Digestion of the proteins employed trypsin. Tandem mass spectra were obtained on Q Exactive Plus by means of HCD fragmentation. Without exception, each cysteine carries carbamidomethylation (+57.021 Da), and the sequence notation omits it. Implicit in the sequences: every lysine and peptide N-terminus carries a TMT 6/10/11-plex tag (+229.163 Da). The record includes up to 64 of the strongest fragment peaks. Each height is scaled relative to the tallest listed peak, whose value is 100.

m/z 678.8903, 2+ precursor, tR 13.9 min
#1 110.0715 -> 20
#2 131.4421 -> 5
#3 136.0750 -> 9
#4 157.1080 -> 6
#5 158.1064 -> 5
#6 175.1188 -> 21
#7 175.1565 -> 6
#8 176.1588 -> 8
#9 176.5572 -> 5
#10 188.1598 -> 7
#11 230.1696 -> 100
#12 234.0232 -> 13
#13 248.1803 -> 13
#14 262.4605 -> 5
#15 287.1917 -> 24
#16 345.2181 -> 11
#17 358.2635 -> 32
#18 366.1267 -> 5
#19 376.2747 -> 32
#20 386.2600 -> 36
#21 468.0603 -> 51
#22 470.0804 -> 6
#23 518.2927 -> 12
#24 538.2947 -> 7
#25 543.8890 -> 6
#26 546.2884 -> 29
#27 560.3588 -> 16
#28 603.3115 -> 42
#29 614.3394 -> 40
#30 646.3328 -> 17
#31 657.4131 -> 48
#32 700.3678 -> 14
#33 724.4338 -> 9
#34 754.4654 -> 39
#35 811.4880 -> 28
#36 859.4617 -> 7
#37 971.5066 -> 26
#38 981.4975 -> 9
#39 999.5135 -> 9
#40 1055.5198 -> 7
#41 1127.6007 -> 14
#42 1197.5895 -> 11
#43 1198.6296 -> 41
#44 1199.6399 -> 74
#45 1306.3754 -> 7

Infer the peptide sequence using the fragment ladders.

For precursor m/z 678.8903 and charge 2+: neutral mass 1355.766 Da.

Here is the y series, read from the C-terminus and starting from water plus a proton (19.018):
y1 376.2747: +357.2569 = K(+229.16)
y3 560.3588: +184.0841 = a gap that may be P + S (this step gives no order)
y4 657.4131: +97.0543 = P
y5 754.4654: +97.0523 = P
y6 811.4880: +57.0226 = G
y7 971.5066: +160.0186 = C(+57.02)
MH+ minus the last y ion: 385.27 = a gap that may be R, or G + V, after taking off the terminal +229.16 (this step gives no order)

b ladder, starting at 1.007 for a proton, read from the N-terminus:
b1 287.1917: +286.1844 = G with the terminal +229.16
b2 386.2600: +99.0683 = V
b3 546.2884: +160.0284 = C(+57.02)
b4 603.3115: +57.0231 = G
b5 700.3678: +97.0563 = P
b ion 981.4975: +281.1297 = a stretch of undetermined residues
From the last b ion up to MH+ less water: 357.27 = K(+229.16)

Putting the steps together: GVCGPP{184.0841}K. This is not a full sequence.

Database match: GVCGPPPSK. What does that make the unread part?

184.0841: PS, 184.085 by calculation
Calculated mass 1355.764 Da; observed 1355.766 Da.

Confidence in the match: 0.99
Marked peaks: 376.27 y1 +K, 560.36 y3 +PS, 657.41 y4 +P, 754.47 y5 +P, 811.49 y6 +G, 971.51 y7 +C, 287.19 b1 +G, 386.26 b2 +V, 546.29 b3 +C, 603.31 b4 +G, 700.37 b5 +P, 981.50 b8 +PPS, 358.26 a2, 518.29 a3, 230.17 tag ion